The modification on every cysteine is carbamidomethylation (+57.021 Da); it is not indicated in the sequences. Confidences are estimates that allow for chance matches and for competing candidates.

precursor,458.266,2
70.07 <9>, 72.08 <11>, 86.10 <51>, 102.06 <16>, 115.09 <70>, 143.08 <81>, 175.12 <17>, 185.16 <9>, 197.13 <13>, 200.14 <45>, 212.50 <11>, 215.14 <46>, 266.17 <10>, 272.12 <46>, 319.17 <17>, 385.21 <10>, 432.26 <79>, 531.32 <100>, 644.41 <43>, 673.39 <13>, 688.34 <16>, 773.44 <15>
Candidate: AAELVLSGR (almost certain, 99%)
Modifications: none
Chemical formula: C39H70N12O13
Explained intensity: 76%
Bond coverage: 6 of 8
Precursor neutral mass: 914.517 Da
Annotation:
72.08	immonium V
86.10	immonium L/I
102.06	immonium E
115.09	a2
143.08	b2
175.12	y1
266.17	y5^2+
272.12	b3
319.17	y3
385.21	b4
432.26	y4
531.32	y5
644.41	y6

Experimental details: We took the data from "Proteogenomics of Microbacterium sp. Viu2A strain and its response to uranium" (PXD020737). Species of origin: Microbacterium sp. The digestion used trypsin. Instrument used: Q Exactive HF.